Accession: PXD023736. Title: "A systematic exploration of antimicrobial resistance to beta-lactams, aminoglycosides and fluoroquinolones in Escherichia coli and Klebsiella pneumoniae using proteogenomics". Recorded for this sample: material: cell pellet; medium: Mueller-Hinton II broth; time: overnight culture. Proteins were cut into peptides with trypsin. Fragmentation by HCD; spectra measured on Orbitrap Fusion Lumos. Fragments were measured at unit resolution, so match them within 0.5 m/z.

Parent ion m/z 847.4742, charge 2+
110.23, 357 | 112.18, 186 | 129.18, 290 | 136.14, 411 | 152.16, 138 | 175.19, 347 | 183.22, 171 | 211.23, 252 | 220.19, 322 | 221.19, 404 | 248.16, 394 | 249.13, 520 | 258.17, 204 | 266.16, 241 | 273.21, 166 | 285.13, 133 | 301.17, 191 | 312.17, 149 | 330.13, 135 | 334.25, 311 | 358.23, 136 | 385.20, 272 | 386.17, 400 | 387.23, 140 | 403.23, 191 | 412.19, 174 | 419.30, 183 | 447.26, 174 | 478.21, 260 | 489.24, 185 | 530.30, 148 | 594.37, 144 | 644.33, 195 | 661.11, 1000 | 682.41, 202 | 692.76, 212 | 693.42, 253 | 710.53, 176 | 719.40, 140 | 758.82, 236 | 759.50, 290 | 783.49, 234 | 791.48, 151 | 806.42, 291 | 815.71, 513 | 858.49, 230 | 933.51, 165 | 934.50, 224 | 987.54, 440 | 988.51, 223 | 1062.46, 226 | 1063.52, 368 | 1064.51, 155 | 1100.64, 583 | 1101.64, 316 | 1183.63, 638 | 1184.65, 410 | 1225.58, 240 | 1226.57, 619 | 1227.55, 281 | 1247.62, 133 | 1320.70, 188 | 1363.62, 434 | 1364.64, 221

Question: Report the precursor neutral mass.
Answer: Using (m/z − 1.00728) × 2, the mass is 1692.934 Da.

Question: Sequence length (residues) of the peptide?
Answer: Its length is 14 residues.

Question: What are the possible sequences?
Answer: IPVHM[+15.9949]IETINKLNR (prob. 99%)

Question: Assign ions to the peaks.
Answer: y9 = 1100.64 | y8 = 987.54 | imm H = 110.23 | y1 = 175.19 | y9 M+1 = 1101.64 | y3-NH3 = 385.20 | b2 = 211.23 | y7 = 858.49 | y8 M+1 = 988.51 | y5 = 644.33 | a4 = 419.30 | b4 = 447.26 | a2 = 183.22 | y4 = 530.30 | b5 = 594.37 | y10 = 1247.62

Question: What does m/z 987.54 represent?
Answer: Ion y8 is the peak at m/z 987.54: the last 8 residues (ETINKLNR), charge 1+.

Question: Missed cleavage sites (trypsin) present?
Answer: 1 found, after K11.

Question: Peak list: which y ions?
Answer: y1, y4, y5, y7, y8, y9 and y10.